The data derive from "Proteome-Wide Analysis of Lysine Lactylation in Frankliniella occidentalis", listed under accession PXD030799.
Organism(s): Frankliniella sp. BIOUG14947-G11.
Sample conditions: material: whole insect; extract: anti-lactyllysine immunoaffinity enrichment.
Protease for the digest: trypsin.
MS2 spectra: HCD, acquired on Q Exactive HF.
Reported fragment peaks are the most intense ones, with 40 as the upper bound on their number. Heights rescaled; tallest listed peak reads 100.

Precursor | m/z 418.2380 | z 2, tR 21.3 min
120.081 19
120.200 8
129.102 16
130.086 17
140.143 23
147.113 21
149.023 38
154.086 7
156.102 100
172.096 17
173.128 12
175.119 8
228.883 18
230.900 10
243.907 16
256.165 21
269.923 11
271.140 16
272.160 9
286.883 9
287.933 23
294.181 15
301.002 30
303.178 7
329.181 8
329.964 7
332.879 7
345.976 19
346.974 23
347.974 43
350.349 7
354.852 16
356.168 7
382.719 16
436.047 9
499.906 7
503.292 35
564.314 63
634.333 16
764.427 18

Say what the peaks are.
imm. F (120.081) | y1-H2O (129.102) | y1-NH3 (130.086) | y1 (147.113) | internal GNV (271.140) | b2 (272.160) | y2 (294.181) | b3 (329.181) | y6++ (382.719) | y5 (564.314) | y6 (764.427)

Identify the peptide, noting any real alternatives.
AK[+72.0211]GNVFK, probability 90%

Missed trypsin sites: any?
No.

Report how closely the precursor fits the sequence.
Calc. m/z 418.2373, error +1.8 ppm.

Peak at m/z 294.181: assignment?
The signal at m/z 294.181 corresponds to y2, namely the last 2 residues (FK), charge 1+.